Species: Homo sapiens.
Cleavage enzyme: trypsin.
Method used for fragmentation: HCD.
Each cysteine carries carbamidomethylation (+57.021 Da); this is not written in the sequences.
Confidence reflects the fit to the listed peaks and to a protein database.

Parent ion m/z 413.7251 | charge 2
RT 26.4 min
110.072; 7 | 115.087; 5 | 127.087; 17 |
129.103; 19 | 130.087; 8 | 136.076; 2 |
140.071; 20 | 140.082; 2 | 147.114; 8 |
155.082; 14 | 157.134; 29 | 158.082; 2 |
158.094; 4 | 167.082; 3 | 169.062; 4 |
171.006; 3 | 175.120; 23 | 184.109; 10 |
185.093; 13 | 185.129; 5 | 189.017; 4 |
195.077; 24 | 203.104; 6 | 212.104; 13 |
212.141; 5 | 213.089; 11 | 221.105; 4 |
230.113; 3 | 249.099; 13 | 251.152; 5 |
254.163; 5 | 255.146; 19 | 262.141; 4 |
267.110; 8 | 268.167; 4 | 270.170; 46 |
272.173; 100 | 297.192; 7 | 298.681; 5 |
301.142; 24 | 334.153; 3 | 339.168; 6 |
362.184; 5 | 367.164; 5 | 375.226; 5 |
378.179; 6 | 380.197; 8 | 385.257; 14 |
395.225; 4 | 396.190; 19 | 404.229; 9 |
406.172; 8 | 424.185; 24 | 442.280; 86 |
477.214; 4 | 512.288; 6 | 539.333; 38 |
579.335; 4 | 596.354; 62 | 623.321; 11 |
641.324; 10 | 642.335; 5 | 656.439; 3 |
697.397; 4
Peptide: Q[+0.9840]TGPGLPR
Estimated confidence: high
Alternative assignments: none
Modifications: deamidation on Q1; Calculated mass: 825.4345 Da; Source protein: Ciliated left-right organizer ZP-N domains-containing protein (CIROZ, Q8N9H9); Taxon: Homo sapiens
Marked peaks: y1 +R (175.120) | y2 +P (272.173) | y3 +L (385.257) | y4 +G (442.280) | y5 +P (539.333) | y5 2+ (270.170) | y6 +G (596.354) | y6 2+ (298.681) | y7 +T (697.397) | y1-NH3 (158.094) | y2-H2O (254.163) | y2-NH3 (255.146) | b2-H2O (213.089) | b4-H2O (367.164) | b5-H2O (424.185) | a2 (203.104) | GP-CO internal (127.087) | GP internal (155.082) | GPG internal (212.104) | PGL internal (268.167)